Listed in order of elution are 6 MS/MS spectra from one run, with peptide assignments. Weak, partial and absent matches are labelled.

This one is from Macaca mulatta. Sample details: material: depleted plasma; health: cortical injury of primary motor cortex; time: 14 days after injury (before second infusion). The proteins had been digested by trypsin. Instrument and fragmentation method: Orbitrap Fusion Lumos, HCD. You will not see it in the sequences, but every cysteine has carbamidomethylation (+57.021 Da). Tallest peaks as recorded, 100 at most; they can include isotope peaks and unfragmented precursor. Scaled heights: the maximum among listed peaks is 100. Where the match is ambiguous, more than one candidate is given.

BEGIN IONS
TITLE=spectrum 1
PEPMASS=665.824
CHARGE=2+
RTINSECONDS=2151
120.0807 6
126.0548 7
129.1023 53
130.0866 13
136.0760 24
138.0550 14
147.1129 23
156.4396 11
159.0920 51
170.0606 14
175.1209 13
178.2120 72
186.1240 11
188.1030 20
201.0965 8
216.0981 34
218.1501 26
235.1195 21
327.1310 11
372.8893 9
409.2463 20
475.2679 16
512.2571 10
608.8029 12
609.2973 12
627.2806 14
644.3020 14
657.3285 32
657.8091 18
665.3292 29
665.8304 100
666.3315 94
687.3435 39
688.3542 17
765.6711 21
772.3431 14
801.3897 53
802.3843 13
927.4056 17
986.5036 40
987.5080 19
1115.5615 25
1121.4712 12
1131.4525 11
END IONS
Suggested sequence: NTEGKNPDAWAK (confidence 99%)
Formula: C57H87N17O20 | Intensity explained: 45% | Measured neutral mass: 1329.633 Da
Peak identities: 147.1129 = y1 | 218.1501 = y2 | 475.2679 = y4 | 687.3435 = y6 | 801.3897 = y7 | 986.5036 = y9 | 1115.5615 = y10 | 608.8029 = y11 2+ | 216.0981 = b2 | 644.3020 = b6 | 927.4056 = b9 | 129.1023 = y1-H2O | 130.0866 = y1-NH3 | 327.1310 = b3-H2O | 627.2806 = b6-NH3 | 188.1030 = a2 | 186.1240 = int GK | 159.0920 = imm. W | 987.5080 = y9 iso1

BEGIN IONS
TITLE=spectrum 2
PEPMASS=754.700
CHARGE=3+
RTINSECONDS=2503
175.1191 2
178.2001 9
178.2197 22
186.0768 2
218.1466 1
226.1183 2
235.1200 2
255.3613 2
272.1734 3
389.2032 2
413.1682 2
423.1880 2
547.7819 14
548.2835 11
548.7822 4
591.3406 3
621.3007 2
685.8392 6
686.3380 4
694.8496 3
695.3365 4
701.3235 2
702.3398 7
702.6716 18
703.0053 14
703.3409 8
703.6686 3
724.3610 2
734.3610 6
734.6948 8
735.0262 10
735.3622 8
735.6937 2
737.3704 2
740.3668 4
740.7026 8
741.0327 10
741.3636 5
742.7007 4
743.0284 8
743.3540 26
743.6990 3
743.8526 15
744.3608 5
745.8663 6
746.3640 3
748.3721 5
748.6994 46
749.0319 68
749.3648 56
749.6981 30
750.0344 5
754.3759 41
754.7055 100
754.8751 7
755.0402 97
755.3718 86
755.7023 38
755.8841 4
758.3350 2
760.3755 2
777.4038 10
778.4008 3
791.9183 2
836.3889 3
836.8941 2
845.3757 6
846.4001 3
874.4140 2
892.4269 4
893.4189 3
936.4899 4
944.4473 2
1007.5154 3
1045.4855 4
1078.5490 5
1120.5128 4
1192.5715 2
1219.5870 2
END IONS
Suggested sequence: AIRCPRPQDFEN(+0.98)GEYRPR (confidence 90%)
Formula: C96H148N32O30S | Intensity explained: 69% | Measured neutral mass: 2261.078 Da
Peak identities: 175.1191 = y1 | 272.1734 = y2 | 591.3406 = y4 | 777.4038 = y6 | 389.2032 = y6 2+ | 892.4269 = y7 | 547.7819 = b9 2+ | 685.8392 = b11 2+ | 743.3540 = b12 2+ | 836.3889 = b14 2+ | 760.3755 = y6-NH3 | 874.4140 = y7-H2O | 748.6994 = p-H2O 3+ | 754.7055 = p 3+ | 226.1183 = int PQ | 548.2835 = b9 2+ iso1 | 548.7822 = b9 2+ iso2 | 686.3380 = b11 2+ iso1 | 743.8526 = b12 2+ iso1 | 744.3608 = b12 2+ iso2 | 749.0319 = p-H2O 3+ iso1 | 749.3648 = p-H2O 3+ iso2 | 749.6981 = p-H2O 3+ iso3 | 755.0402 = p 3+ iso1 | 755.3718 = p 3+ iso2 | 755.7023 = p 3+ iso3 | 778.4008 = y6 iso1 | 836.8941 = b14 2+ iso1

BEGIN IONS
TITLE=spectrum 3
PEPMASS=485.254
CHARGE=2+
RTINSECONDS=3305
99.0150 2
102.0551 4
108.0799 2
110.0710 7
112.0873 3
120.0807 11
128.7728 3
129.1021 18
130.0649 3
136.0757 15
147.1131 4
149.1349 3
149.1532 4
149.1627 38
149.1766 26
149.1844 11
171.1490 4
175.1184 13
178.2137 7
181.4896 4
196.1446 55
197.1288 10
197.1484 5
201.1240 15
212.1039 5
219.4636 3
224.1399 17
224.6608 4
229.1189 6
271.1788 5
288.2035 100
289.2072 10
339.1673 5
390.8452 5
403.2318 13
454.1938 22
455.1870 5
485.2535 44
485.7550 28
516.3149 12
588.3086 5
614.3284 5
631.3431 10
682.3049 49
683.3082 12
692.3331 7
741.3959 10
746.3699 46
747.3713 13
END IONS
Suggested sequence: no reliable match
Measured neutral mass: 968.493 Da

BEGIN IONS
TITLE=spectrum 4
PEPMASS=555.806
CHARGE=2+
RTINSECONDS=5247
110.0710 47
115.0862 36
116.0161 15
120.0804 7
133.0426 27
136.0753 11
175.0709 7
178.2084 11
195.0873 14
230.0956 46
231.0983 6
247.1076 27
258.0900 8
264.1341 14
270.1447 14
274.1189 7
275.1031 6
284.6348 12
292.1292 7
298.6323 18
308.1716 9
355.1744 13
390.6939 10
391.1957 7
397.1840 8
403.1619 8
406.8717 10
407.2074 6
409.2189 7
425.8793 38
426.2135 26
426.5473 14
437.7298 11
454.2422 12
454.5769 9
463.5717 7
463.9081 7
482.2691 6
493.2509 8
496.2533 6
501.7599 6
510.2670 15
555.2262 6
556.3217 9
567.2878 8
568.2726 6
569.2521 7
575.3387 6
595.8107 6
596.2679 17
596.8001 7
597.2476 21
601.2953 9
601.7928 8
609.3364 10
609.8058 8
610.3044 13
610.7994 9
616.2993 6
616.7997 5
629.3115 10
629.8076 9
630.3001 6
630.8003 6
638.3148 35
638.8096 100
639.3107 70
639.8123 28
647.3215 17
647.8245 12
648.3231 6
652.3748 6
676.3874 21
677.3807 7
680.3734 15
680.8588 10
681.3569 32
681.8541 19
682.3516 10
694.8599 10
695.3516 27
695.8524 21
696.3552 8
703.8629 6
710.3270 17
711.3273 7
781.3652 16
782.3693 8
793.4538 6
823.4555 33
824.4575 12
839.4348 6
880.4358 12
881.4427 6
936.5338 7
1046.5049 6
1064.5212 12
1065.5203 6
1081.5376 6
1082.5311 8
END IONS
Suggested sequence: SSLFTLSEVK (confidence 80%); else other (confidence 20%)
Measured neutral mass: 1109.597 Da
Peak identities: 575.3387 = y5 | 676.3874 = y6 | 823.4555 = y7 | 936.5338 = y8 | 175.0709 = b2 | 270.1447 = b3-H2O | 120.0804 = imm. F | 824.4575 = y7 iso1

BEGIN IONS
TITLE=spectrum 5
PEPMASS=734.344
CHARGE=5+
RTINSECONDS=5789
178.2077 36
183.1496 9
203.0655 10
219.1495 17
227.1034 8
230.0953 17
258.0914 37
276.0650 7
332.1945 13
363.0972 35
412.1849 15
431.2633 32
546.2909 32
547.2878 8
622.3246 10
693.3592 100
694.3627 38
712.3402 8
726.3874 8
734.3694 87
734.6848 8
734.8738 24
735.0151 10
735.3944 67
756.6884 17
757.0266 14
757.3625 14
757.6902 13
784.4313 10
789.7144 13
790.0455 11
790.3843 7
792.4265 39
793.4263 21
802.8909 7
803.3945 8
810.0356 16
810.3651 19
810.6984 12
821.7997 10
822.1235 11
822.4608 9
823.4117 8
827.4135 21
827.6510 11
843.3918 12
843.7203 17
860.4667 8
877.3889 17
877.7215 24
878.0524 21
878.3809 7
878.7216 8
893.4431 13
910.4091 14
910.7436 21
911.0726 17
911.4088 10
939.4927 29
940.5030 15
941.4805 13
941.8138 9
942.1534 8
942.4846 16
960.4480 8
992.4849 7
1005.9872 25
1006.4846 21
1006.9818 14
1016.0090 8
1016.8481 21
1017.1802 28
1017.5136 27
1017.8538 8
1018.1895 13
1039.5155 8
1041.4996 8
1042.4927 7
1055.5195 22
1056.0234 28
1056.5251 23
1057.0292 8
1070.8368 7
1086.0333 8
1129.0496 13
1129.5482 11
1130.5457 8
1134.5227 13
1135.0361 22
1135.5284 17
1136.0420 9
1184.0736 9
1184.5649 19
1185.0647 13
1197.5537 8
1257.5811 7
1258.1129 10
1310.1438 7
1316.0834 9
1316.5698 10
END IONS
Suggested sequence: SDCPCPEPELCRPIRHHPDFEVFVFDVGQK (confidence 90%)
Formula: C161H239N45O48S3 | Intensity explained: 37% | Measured neutral mass: 3666.684 Da
Peak identities: 332.1945 = y3 | 431.2633 = y4 | 546.2909 = y5 | 693.3592 = y6 | 792.4265 = y7 | 939.4927 = y8 | 941.4805 = y23 3+ | 1016.8481 = y25 3+ | 203.0655 = b2 | 363.0972 = b3 | 877.3889 = b21 3+ | 910.4091 = b22 3+ | 823.4117 = y14-H2O 2+ | 694.3627 = y6 iso1 | 793.4263 = y7 iso1 | 877.7215 = b21 3+ iso1 | 878.0524 = b21 3+ iso2 | 878.3809 = b21 3+ iso3 | 910.7436 = b22 3+ iso1 | 911.0726 = b22 3+ iso2 | 911.4088 = b22 3+ iso3 | 940.5030 = y8 iso1 | 941.8138 = y23 3+ iso1 | 942.1534 = y23 3+ iso2 | 942.4846 = y23 3+ iso3 | 1017.1802 = y25 3+ iso1 | 1017.5136 = y25 3+ iso2 | 1017.8538 = y25 3+ iso3

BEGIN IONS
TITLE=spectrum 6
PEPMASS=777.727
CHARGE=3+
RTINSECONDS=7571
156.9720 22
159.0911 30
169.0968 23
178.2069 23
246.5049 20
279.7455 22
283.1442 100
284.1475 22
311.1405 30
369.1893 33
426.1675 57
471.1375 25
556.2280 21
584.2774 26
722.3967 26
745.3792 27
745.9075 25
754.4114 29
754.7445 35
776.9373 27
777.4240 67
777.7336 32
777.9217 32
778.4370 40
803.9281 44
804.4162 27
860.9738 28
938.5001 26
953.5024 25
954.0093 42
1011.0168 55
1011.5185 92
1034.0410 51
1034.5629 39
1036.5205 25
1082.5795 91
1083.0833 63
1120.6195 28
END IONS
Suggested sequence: YFDWISYHVGRPLISQHNV (confidence 90%)
Formula: C110H155N29O28 | Intensity explained: 41% | Measured neutral mass: 2330.159 Da
Peak identities: 369.1893 = y3 | 584.2774 = y5 | 1120.6195 = y10 | 803.9281 = y14 2+ | 953.5024 = y16 2+ | 1011.0168 = y17 2+ | 311.1405 = b2 | 426.1675 = b3 | 283.1442 = a2 | 159.0911 = imm. W | 284.1475 = a2 iso1 | 954.0093 = y16 2+ iso1 | 1011.5185 = y17 2+ iso1